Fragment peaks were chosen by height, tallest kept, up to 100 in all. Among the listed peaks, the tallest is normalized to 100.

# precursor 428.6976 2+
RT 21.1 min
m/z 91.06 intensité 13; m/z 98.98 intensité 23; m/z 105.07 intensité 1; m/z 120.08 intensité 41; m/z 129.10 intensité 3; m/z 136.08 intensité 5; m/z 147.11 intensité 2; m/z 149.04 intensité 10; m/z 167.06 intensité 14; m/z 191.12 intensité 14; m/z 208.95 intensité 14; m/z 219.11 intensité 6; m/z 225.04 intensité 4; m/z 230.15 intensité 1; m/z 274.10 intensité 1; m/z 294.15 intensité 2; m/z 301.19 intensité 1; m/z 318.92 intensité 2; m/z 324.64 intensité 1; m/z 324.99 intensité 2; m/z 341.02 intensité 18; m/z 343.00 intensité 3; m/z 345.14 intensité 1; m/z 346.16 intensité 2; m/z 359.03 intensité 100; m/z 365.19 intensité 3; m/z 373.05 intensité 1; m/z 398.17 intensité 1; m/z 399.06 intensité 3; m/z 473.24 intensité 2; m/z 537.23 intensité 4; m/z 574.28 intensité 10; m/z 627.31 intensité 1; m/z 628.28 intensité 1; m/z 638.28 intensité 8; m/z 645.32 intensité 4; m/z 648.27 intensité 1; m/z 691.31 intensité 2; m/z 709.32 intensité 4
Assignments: {"y1": 147.11, "y2": 294.15, "y3": 365.19, "y5": 537.23, "y6": 638.28, "y7": 709.32, "b2": 219.11, "y1-H2O": 129.10, "y2-CH4SO": 230.15, "y3-CH4SO": 301.19, "y5-CH4SO": 473.24, "y6-CH4SO": 574.28, "y7-CH4SO": 645.32, "y7-H2O": 691.31, "y7-H2O++": 346.16, "a2": 191.12, "int TGD": 274.10, "int ATGD": 345.14, "immonium F": 120.08}
Ranked matches:
1) FATGDAM[Oxidation]K (99%)
Modified residues: oxidation on M7 | Monoisotopic mass: 855.3797 Da | Mass error: +1.2 ppm | Share of listed intensity explained: 34% | Bond coverage: 6 of 7 | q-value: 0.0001 | Protein match: Sulfate adenylyltransferase (AS, O76156) | Protein positions: 416-423 | Species: Entamoeba histolytica | Order not fixed by the main ion series: G4-D5

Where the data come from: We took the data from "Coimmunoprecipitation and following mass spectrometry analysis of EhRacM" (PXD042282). The sample was prepared from Entamoeba histolytica HM-1:IMSS. The sample: strain: HM-1:IMSS; material: trophozoites; genotype: empty vector (pEhEx-HA mock); treatment: DSP crosslinking; medium: BIS medium; extract: anti-HA co-immunoprecipitation eluate. The proteins underwent trypsin digestion. Acquisition instrument: Orbitrap Fusion Lumos.